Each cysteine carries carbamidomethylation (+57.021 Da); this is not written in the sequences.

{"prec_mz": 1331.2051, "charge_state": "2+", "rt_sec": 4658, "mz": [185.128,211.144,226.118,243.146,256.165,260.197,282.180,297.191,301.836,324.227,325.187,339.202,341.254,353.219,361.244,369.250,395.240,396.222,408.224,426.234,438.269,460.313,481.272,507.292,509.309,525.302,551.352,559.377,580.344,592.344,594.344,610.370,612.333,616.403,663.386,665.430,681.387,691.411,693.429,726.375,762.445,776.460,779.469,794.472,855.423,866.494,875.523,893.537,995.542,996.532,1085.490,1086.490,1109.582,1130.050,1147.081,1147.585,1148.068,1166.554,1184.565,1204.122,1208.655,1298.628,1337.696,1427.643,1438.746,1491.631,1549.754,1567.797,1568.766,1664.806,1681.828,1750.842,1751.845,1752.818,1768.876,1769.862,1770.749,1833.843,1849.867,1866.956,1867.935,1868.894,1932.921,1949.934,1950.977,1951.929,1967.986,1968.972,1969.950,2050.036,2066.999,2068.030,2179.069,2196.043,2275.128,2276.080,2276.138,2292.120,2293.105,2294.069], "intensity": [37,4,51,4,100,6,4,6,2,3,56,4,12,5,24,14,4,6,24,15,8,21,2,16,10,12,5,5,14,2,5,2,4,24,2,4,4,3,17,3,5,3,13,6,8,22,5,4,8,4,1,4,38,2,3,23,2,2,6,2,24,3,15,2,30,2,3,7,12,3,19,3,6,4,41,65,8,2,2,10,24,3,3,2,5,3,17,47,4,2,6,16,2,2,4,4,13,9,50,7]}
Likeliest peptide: AIALPQVTVSNETEVNESYGVVTLK
Probability correct: 99%
Molecular formula: C117H193N29O41
Precursor error: +1.8 ppm
Matched intensity: 66%
Cleavages seen: 21 of 24
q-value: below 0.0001
Taxon: Sordaria macrospora
Residues the ladder does not order: A1-I2, P5-Q6, L24-K25
Annotation: 185.128 is b2; 211.144 is int. LP; 226.118 is int. PQ; 256.165 is b3; 260.197 is y2; 282.180 is int. ALP; 325.187 is int. PQV; 339.202 is int. LPQ; 341.254 is a4; 361.244 is y3; 369.250 is b4; 426.234 is int. PQVT; 438.269 is int. LPQV; 460.313 is y4; 525.302 is int. PQVTV; 559.377 is y5; 612.333 is int. PQVTVS; 616.403 is y6; 665.430 is a7; 693.429 is b7; 762.445 is y7-17; 776.460 is b8-18; 779.469 is y7; 794.472 is b8; 866.494 is y8; 893.537 is b9; 995.542 is y9; 1109.582 is y10; 1147.081 is y21^2; 1208.655 is y11; 1337.696 is y12; 1438.746 is y13; 1567.797 is y14; 1664.806 is y15-17; 1681.828 is y15; 1750.842 is y16-18; 1751.845 is y16-17; 1768.876 is y16; 1867.935 is y17; 1950.977 is y18-18; 1951.929 is y18-17; 1968.972 is y18; 2050.036 is y19-18; 2068.030 is y19; 2179.069 is y20-17; 2275.128 is y21-18; 2276.138 is y21-17

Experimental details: Species of origin: Sordaria macrospora. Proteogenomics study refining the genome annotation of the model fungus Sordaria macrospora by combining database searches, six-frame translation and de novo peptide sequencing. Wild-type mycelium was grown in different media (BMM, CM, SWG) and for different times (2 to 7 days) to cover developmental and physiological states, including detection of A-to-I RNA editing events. Proteins were proteolysed with trypsin.